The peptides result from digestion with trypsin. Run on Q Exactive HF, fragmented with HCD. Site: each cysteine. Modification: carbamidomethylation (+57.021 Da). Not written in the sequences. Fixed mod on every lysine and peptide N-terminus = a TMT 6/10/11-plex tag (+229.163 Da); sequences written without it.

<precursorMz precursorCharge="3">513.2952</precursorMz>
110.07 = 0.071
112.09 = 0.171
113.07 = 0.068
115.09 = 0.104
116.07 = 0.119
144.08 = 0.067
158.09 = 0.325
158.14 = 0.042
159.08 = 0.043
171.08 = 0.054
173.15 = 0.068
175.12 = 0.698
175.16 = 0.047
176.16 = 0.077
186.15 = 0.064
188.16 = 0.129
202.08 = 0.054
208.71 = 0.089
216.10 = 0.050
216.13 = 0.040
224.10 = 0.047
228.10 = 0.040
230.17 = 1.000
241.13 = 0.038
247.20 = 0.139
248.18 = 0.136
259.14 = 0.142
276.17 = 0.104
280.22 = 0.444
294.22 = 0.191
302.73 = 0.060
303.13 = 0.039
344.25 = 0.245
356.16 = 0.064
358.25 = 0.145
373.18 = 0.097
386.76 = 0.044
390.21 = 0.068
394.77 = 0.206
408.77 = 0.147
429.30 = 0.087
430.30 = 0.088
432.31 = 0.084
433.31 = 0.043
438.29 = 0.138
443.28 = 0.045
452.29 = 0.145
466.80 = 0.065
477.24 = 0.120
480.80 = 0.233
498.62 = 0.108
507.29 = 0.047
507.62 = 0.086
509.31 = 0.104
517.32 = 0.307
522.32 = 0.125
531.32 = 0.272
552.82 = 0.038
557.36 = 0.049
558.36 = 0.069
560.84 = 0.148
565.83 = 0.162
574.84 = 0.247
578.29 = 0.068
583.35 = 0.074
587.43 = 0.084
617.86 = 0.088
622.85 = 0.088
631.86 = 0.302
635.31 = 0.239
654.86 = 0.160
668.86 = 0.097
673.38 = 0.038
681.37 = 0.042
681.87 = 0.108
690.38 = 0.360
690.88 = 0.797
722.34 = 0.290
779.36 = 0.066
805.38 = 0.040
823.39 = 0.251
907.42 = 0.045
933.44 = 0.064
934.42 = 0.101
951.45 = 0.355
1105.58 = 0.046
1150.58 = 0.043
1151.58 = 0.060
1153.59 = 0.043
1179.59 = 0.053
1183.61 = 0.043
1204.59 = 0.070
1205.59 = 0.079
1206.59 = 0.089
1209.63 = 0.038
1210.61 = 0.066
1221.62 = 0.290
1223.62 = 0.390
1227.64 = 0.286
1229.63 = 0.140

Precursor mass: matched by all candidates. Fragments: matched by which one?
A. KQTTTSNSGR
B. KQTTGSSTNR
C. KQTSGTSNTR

The answer is C, KQTSGTSNTR. b and y ions matched in the spectrum: 8 for A, 12 for B and 18 for C.

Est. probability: 99%
What each peak is: 230.17 (intact tag), 175.12 (y1), 951.45 (y9), 158.09 (y1-NH3), 631.86 (b8++), 722.34 (y7), 531.32 (b6++), 823.39 (y8), 574.84 (b7++), 635.31 (y6), 480.80 (b5++), 294.22 (b1++), 112.09 (R-NH3 immonium), 565.83 (b7-H2O++), 408.77 (b3++), 452.29 (b4++), 358.25 (b2++), 259.14 (y2-NH3), 522.32 (b6-H2O++), 477.24 (y4), 276.17 (y2), 934.42 (y9-NH3), 373.18 (y3-NH3), 622.85 (b8-H2O++), 507.62 (parent-NH3+++), 587.43 (b1), 390.21 (y3), 578.29 (y5), 933.44 (y9-H2O), 507.29 (parent-H2O+++), 443.28 (b4-H2O++), 805.38 (y8-H2O), 303.13 (int. TSN), 673.38 (b9-H2O++)